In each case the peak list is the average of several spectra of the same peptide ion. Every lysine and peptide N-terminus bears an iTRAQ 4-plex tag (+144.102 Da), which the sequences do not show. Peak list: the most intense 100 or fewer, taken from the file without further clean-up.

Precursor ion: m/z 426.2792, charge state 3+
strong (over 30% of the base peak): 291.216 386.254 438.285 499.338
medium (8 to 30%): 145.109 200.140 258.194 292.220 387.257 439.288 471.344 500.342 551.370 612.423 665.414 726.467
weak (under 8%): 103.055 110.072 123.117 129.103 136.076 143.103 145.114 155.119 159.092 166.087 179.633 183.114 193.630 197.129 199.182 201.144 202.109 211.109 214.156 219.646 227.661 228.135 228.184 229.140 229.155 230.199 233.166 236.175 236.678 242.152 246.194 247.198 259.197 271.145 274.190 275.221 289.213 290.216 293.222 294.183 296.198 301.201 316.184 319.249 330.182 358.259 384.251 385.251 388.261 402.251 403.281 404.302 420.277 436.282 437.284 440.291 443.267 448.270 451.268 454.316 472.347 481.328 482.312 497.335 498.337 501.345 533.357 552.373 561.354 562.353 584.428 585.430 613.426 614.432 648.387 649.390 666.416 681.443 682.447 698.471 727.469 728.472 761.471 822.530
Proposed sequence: IQILNLFK
Conf.: firm
Alternative assignments: nothing close
PTMs: only the fixed ones
Formula: C56[13C]6H105N13[15N]2O13
Explained intensity: 85%
Bond coverage: 7 of 7
Order taken from the database: none
Peak annotations: 145.11 is tag ion, 200.14 is internal-LN-CO, 201.14 is internal-LN-CO isotope, 214.16 is internal-QI-CO, 219.65 is y2^2, 228.14 is internal-LN, 229.14 is internal-LN isotope, 230.20 is a1, 242.15 is internal-QI, 258.19 is b1, 259.20 is b1 isotope, 274.19 is y1-NH3, 291.22 is y1, 292.22 is y1 isotope, 293.22 is y1 2nd isotope, 358.26 is a2, 386.25 is b2, 387.26 is b2 isotope, 388.26 is b2 2nd isotope, 420.28 is precursor-H2O^3, 438.29 is y2, 439.29 is y2 isotope, 440.29 is y2 2nd isotope, 471.34 is a3, 472.35 is a3 isotope, 481.33 is b3-H2O, 482.31 is b3-NH3, 499.34 is b3, 500.34 is b3 isotope, 501.35 is b3 2nd isotope, 533.36 is y3-H2O, 551.37 is y3, 552.37 is y3 isotope, 584.43 is a4, 585.43 is a4 isotope, 612.42 is b4, 613.43 is b4 isotope, 614.43 is b4 2nd isotope, 648.39 is y4-NH3, 649.39 is y4-NH3 isotope, 665.41 is y4, 666.42 is y4 isotope, 698.47 is a5, 726.47 is b5, 727.47 is b5 isotope, 728.47 is b5 2nd isotope, 761.47 is y5-NH3, 822.53 is b6-NH3

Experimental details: The sample was taken from Plasmodium falciparum. The fragments were produced by HCD.